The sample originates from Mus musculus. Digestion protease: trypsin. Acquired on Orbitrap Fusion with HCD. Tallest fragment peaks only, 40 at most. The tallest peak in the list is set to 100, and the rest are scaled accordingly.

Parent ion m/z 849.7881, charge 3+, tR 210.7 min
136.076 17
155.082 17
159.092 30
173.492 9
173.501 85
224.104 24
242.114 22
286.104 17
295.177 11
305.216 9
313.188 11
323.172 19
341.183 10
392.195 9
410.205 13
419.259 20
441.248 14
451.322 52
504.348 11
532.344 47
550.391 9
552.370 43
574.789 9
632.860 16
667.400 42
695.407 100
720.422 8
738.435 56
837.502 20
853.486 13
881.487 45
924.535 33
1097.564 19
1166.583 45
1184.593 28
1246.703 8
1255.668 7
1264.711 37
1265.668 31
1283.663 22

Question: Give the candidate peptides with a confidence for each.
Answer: {"(+304.21)-NIYWTDSVPGSVSVADTK(+304.21)": 0.99}

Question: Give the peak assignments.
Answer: 695.407 = b3, 738.435 = y4, 451.322 = y1, 532.344 = b2, 881.487 = b4, 1166.583 = b7-H2O, 552.370 = y2, 667.400 = y3, 1264.711 = y10, 924.535 = y6, 159.092 = imm(W), 1184.593 = b7, 224.104 = internal-PGS-H2O, 1283.663 = b8, 242.114 = internal-PGS, 419.259 = b1, 837.502 = y5, 1097.564 = b6, 136.076 = imm(Y), 155.082 = internal-PG, 632.860 = y10²⁺, 504.348 = a2, 341.183 = internal-SVPG, 305.216 = cleaved tag, 720.422 = y4-H2O, 1246.703 = y10-H2O, 1255.668 = a8

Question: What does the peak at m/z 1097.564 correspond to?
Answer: At m/z 1097.564 the ion is b6, which denotes the first 6 residues (NIYWTD), charge 1+.

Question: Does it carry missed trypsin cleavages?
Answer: No missed sites.

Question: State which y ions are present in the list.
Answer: y1, y2, y3, y4, y5, y6 and y10.